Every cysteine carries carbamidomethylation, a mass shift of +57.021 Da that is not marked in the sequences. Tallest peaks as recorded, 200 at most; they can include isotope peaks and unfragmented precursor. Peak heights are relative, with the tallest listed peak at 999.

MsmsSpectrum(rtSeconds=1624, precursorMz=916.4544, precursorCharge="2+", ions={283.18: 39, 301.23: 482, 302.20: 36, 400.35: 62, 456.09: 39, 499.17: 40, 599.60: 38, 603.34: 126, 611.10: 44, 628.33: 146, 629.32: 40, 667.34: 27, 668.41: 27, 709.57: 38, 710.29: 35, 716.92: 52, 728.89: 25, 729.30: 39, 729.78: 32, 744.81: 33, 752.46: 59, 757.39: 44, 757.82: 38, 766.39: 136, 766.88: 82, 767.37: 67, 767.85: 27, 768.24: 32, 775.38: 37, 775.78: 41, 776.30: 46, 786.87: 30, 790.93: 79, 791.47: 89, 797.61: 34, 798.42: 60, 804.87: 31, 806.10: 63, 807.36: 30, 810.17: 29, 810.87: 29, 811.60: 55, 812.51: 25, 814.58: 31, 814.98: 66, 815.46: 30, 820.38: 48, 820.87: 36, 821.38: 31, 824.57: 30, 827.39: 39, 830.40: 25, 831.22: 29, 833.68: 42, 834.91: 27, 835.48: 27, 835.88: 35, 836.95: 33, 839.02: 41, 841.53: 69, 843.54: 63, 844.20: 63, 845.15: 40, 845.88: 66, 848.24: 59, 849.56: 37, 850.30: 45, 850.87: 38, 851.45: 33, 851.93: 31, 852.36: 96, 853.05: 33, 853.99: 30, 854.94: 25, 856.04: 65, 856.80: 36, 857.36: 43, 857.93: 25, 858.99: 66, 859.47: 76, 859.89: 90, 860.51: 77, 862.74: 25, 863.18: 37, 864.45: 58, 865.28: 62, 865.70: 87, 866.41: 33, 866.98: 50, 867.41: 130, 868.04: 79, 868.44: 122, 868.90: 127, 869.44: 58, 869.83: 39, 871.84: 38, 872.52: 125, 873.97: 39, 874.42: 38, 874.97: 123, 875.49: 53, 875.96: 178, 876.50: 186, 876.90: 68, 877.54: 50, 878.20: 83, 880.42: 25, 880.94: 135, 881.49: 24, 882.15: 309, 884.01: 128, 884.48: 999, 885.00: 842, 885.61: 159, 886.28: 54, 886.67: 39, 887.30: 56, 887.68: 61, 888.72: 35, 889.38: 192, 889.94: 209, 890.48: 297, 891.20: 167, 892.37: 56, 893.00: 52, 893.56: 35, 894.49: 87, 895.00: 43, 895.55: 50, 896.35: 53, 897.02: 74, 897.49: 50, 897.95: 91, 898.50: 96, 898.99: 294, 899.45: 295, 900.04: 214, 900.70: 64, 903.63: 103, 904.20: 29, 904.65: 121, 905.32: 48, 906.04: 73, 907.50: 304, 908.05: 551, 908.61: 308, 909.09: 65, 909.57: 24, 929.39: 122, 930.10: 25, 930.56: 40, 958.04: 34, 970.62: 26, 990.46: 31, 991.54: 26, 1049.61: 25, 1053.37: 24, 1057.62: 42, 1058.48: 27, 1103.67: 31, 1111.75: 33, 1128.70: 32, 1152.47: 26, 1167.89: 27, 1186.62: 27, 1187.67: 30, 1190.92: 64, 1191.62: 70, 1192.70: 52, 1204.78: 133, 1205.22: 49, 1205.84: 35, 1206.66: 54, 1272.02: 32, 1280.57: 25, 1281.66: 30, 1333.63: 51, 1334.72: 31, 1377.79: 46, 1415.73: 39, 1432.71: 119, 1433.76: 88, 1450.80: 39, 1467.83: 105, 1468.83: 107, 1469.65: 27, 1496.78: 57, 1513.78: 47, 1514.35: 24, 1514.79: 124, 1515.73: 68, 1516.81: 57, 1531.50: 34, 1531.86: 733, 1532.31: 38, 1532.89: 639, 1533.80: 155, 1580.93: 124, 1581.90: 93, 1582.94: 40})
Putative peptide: NHGM[Oxidation]GDTSIKFEVVPGK [99%]
Modified residues: oxidation on M4; Formula: C79H126N22O26S; Intensity explained: 18%; Protein: Microprocessor complex subunit DGCR8 (DGCR8, Q8WYQ5); Species: Homo sapiens; Stretches of unproven order: N1-H2, G3-D6, S8-I9, F11-E12, P15-K17
Fragment annotation: y3 +PGK at 301.23, y4 +V at 400.35, y8 at 903.63, y11 +TSI at 1204.78, y15 at 1580.93, b6 at 628.33, b7 +T at 729.30, b9 +SI at 929.39, b10 +K at 1057.62, b12 +FE at 1333.63, b13 +V at 1432.71, b14 +V at 1531.86, b11-18 at 1186.62, b13-17 at 1415.73, b14-18 at 1513.78, b14-17 at 1514.79, precursor-18^2+ at 907.50, b6 isotope at 629.32, b10 isotope at 1058.48, b12 isotope at 1334.72, b13 isotope at 1433.76, b14-17 isotope at 1515.73, y15 isotope at 1581.90

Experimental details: The origin of the sample is Homo sapiens. The study identifies and quantifies phosphorylated peptides of the protein DGCR8 in control cells and in cells with coilin knocked down. DGCR8 was isolated as a band on an SDS-PAGE gel, digested in the gel and analysed by LC-MS/MS. There is one run per condition. The sample: material: DGCR8 protein gel band; genotype: control; extract: in-gel tryptic digest. Protein cleavage by trypsin. For these measurements the instrument was Orbitrap Fusion and fragmentation was done by CID. Fragments were measured at unit resolution, so match them within 0.5 m/z.